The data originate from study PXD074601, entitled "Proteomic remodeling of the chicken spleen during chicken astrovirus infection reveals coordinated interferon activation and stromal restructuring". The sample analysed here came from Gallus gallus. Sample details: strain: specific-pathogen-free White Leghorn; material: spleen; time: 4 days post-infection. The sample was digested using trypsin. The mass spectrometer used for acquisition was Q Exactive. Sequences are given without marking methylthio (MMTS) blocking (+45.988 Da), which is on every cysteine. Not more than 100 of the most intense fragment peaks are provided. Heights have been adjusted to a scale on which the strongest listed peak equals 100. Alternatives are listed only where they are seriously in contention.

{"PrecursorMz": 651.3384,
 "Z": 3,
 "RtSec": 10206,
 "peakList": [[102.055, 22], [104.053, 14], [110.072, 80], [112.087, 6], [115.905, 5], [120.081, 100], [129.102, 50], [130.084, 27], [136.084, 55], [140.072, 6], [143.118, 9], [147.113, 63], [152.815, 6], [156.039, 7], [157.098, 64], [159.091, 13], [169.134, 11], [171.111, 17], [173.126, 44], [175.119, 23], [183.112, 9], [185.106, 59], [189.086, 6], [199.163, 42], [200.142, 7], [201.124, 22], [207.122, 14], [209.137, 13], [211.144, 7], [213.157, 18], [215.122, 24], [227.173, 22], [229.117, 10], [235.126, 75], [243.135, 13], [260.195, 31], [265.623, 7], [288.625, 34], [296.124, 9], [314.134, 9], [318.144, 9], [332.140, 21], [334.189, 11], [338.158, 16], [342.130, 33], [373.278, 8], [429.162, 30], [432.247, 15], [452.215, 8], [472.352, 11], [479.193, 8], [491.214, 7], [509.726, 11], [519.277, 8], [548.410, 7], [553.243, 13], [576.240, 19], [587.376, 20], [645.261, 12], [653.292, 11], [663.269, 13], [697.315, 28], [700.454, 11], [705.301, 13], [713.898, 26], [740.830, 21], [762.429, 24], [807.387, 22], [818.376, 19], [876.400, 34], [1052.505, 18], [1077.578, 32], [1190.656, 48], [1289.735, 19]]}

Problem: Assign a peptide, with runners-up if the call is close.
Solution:
  SPEDPHVLDDFLDVLIK (99%)

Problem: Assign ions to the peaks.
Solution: 147.113 is y1 | 260.195 is y2 | 373.278 is y3 | 472.352 is y4 | 587.376 is y5 | 700.454 is y6 | 1077.578 is y9 | 1190.656 is y10 | 1289.735 is y11 | 713.898 is y12++ | 762.429 is y13++ | 314.134 is b3 | 429.162 is b4 | 663.269 is b6 | 332.140 is b6++ | 553.243 is b10++ | 740.830 is b13++ | 129.102 is y1-H2O | 130.084 is y1-NH3 | 296.124 is b3-H2O | 645.261 is b6-H2O | 157.098 is a2 | 201.124 is LD-CO internal | 229.117 is LD internal | 334.189 is PHV internal | 342.130 is PED internal | 491.214 is LDDF internal | 576.240 is PEDPH internal | 102.055 is Imm-E | 110.072 is Imm-H | 120.081 is Imm-F

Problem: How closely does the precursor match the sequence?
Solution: The theoretical m/z is 651.3386, which gives an error of -0.2 ppm.

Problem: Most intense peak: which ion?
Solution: The peak at m/z 120.081 is assigned to Imm-F, which represents the immonium ion of phenylalanine.

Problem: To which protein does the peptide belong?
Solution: Protein-serine/threonine kinase (PDK3, A0A8V0X4J1), residues 106 to 122.